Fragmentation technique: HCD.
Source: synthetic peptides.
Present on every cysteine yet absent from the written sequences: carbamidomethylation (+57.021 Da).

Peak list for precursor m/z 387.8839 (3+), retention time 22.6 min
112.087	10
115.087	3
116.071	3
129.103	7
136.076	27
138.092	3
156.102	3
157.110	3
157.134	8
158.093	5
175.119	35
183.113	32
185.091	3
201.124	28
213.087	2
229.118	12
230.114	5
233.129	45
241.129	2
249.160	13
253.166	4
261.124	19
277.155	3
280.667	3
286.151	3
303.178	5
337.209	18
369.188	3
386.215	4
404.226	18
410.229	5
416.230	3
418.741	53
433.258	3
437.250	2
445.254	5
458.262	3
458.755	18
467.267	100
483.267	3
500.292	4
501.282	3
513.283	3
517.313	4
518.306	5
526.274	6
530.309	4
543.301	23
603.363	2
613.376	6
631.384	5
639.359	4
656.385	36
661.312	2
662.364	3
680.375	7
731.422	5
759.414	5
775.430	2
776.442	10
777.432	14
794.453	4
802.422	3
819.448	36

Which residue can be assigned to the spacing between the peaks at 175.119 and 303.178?
The spacing of 128.059 matches glutamine (Q), whose residue mass is 128.059.

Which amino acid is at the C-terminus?
Residue: arginine (R).

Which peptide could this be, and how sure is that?
LDPYIRTQR, probability 99%

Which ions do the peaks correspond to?
112.087: immonium R-NH3
136.076: immonium Y
157.110: y1-H2O
158.093: y1-NH3
175.119: y1
185.091: int. DP-CO
201.124: a2
213.087: int. DP
229.118: b2
230.114: int. TQ
233.129: int. PY-CO
249.160: int. YI-CO
261.124: int. PY
277.155: int. YI
280.667: y4++
286.151: y2-NH3
303.178: y2
337.209: y5++
386.215: y3-H2O
404.226: y3
410.229: y6-NH3++
418.741: y6++
433.258: int. YIR
458.262: y7-H2O++
458.755: y7-NH3++
467.267: y7++
530.309: int. PYIR
543.301: y4-NH3
656.385: y5-NH3
759.414: int. PYIRTQ
819.448: y6-NH3

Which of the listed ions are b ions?
b2.

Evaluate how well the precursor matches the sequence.
That is an error of -0.3 ppm, since the calculated m/z is 387.8840.

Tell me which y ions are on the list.
y1, y2, y3, y4, y5, y6 and y7.

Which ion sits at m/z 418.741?
The ion at m/z 418.741 is y6++, corresponding to the last 6 residues (YIRTQR), charge 2+.